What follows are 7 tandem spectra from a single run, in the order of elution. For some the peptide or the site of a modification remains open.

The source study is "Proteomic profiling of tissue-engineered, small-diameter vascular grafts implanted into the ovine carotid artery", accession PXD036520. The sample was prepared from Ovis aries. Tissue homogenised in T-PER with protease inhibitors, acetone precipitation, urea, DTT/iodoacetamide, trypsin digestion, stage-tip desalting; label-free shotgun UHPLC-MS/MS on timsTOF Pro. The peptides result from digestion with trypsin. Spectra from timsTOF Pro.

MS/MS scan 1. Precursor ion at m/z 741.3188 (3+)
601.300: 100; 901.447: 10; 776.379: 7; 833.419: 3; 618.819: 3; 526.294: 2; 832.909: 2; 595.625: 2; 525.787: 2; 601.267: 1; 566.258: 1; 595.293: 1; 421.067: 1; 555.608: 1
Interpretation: unassigned

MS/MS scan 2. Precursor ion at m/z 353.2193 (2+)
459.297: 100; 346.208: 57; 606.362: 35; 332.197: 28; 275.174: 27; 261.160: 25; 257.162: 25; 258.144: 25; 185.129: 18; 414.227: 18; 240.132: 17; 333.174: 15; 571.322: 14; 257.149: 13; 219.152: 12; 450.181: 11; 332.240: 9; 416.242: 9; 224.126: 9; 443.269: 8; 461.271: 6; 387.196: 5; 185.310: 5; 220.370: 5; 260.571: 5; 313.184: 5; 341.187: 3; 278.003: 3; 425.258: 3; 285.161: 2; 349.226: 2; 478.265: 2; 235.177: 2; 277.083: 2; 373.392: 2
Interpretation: no reliable match

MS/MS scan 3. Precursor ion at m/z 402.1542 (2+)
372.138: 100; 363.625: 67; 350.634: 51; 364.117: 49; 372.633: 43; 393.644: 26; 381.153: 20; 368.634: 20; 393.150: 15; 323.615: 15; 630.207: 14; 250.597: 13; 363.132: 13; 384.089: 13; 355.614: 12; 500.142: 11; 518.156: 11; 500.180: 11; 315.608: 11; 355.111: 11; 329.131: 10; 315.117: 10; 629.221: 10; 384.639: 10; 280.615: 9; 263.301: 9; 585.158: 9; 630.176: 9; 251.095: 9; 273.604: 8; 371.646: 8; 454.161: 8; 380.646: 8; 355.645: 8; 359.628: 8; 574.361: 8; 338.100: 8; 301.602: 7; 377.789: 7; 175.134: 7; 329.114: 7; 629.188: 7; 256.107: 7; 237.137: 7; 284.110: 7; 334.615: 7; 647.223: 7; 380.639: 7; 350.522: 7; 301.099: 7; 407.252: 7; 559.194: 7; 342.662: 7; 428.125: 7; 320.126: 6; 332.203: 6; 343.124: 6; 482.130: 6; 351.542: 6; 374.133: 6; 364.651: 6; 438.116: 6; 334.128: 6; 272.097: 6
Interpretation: no confident match

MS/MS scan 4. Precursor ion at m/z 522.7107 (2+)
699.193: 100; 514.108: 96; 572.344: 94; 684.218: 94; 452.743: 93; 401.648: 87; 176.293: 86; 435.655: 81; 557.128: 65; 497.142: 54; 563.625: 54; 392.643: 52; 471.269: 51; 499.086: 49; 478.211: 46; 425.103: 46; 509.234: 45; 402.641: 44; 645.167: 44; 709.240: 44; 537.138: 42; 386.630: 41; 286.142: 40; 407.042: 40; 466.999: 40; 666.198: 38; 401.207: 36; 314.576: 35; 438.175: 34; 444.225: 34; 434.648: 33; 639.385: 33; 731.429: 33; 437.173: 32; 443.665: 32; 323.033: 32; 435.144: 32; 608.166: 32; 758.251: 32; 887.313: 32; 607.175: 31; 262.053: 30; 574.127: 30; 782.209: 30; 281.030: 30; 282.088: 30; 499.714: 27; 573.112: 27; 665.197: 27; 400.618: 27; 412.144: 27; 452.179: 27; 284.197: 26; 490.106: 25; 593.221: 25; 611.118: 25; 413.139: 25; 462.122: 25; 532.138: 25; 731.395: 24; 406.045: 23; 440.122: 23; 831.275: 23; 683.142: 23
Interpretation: none found

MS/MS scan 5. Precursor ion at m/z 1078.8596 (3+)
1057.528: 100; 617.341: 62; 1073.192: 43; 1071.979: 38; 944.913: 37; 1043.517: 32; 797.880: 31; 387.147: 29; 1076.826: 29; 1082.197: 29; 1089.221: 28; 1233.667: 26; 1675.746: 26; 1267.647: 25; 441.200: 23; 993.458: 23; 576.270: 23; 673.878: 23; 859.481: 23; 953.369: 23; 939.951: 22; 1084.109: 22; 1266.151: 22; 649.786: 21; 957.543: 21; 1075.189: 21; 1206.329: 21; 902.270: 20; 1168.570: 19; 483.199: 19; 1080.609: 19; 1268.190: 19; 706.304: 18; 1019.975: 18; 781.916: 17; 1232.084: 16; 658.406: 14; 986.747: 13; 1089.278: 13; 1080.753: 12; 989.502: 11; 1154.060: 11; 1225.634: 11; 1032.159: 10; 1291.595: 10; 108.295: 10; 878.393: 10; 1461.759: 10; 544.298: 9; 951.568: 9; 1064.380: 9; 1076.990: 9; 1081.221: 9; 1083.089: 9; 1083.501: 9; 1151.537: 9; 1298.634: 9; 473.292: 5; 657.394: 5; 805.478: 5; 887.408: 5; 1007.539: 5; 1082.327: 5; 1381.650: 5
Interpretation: AAEDYGVTKTDM[Oxidation]FQTVDLFEGKDLAAVQR [probable, 90%]
Share of listed intensity explained: 38%
Peak assignments:
387.147 b(4)
473.292 y(4)
576.270 b(11)^2
617.341 y(11)^2
649.786 b(12)^2
657.394 y(6)
673.878 y(12)^2
706.304 b(7)
878.393 b(16)-H2O^2
887.408 b(16)^2
944.913 b(17)^2
957.543 y(9)
1057.528 precursor-CH4SO^3
1073.192 precursor-NH3^3
1151.537 b(11)
1232.084 b(22)^2
1233.667 y(11)
1381.650 b(25)^2
1461.759 y(13)

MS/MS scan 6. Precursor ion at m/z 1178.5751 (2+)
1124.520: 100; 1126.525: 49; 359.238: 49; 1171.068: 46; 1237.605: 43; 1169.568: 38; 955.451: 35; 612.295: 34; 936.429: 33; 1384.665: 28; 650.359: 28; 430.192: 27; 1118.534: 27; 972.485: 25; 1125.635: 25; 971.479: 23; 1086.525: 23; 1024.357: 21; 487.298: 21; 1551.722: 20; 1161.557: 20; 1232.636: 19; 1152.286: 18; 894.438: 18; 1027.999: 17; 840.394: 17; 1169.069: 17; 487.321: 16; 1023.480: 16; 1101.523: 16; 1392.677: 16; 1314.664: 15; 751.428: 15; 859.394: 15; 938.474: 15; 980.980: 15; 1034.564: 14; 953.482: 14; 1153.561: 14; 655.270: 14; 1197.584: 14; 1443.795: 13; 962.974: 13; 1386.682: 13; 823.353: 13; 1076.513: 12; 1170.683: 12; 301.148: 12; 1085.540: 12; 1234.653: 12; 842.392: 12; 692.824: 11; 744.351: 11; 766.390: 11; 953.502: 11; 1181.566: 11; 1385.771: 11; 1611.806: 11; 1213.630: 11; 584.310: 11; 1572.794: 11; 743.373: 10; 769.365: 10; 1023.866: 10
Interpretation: unassigned
A peptide near this m/z would explain some peaks: SVNESLNNLFITEEDYQALR (2+, m/z 1178.07): b(3) 301.148, y(3) 359.238, b(4) 430.192, y(4) 487.298, y(5) 650.359, b(7) 744.351, b(9) 971.479, y(8) 1023.480, y(9) 1124.520, y(10) 1237.605, y(11) 1384.665, y(13) 1611.806

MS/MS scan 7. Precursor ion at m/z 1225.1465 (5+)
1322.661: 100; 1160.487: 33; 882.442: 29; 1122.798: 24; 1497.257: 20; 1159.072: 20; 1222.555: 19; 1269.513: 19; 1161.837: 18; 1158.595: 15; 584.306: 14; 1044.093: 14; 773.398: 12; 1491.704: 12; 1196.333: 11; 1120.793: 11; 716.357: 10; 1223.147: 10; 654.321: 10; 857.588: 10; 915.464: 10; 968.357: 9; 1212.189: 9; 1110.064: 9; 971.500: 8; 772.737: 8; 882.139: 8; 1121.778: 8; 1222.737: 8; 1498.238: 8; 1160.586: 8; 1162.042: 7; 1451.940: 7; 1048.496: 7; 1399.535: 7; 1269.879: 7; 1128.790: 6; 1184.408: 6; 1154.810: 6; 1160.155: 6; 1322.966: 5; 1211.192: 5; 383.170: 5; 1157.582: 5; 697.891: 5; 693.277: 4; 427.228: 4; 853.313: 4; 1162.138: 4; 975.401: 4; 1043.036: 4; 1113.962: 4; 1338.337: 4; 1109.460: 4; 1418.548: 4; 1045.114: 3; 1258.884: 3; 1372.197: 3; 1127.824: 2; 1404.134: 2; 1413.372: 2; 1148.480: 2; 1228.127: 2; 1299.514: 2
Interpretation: unidentified